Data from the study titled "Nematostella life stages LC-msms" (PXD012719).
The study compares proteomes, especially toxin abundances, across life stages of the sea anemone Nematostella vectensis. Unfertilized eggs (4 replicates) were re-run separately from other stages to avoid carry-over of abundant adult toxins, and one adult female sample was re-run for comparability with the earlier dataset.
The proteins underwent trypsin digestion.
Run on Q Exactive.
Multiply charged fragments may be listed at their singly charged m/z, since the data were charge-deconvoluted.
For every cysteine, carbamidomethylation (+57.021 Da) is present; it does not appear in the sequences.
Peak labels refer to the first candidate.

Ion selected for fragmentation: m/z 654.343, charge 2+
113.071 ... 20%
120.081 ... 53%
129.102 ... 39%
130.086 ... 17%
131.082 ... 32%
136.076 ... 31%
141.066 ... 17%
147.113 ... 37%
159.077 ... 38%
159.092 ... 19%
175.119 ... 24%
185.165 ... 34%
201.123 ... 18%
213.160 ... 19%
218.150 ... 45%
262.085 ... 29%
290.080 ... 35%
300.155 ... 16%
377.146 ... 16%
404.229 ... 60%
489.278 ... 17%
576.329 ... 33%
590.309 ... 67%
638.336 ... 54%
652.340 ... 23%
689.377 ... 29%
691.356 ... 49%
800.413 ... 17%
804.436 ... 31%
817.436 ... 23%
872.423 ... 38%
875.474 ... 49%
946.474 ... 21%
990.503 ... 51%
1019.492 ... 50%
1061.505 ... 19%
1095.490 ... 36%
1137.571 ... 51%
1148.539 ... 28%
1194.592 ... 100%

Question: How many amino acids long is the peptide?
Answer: Residues: 11.

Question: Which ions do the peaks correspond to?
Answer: 120.081: Imm-F, 175.119: y1, 300.155: int. DAI, 576.329: y4, 691.356: y5, 804.436: y6, 875.474: y7, 990.503: y8, 1137.571: y9, 1194.592: y10

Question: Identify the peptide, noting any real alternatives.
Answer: IGFDAIDKICR - 0.99